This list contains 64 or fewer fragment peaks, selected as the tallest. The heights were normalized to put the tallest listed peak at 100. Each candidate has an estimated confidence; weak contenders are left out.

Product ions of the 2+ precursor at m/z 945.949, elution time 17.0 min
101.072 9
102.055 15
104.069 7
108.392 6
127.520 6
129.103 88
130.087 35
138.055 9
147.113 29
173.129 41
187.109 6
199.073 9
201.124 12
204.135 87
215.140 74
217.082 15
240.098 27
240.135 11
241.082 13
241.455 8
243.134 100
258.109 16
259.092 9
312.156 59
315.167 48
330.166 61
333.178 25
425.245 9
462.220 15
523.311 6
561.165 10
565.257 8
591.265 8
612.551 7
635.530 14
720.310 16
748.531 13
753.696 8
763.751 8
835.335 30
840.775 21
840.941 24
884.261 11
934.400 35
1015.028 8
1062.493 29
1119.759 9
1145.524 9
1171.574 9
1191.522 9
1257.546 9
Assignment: IESLEQEKVDEEEEGK
How sure: 0.99
Modifications: none | Theoretical neutral mass: 1889.8742 Da | Intensity explained: 82% | Bond coverage: 12 of 15 | Source protein: Protein phosphatase 1 regulatory subunit 12A (PPP1R12A, O14974) | Taxon: Homo sapiens | Precursor neutral mass: 1889.883 Da | Order not shown by the fragments: I1-E2, L4-Q6
Assigned peaks:
243.134  b2
129.103  y1-H2O
204.135  y2
215.140  a2
330.166  b3
312.156  b3-H2O
315.167  y3-H2O
173.129  SL-CO internal
130.087  y1-NH3
934.400  y8
835.335  y7
147.113  y1
1062.493  y9
240.098  EQ-H2O internal
333.178  y3
258.109  EQ internal
720.310  y6
217.082  ES internal
102.055  E immonium
462.220  y4
241.082  EE-H2O internal
201.124  SL internal
199.073  ES-H2O internal
1171.574  b10
1191.522  y10
259.092  EE internal
425.245  b4-H2O
101.072  Q immonium
591.265  y5
187.109  y2-NH3

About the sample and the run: This one is from Homo sapiens. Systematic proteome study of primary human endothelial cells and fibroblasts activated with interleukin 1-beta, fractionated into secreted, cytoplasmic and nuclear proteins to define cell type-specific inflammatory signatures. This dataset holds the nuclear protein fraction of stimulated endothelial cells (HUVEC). Recorded for this sample: strain: HUVEC (primary human umbilical vein endothelial cells); material: endothelial cells; treatment: interleukin 1-beta; extract: nuclear protein fraction; method: label-free DDA, Q Exactive. Digestion: trypsin. The technique used to fragment the peptides was HCD.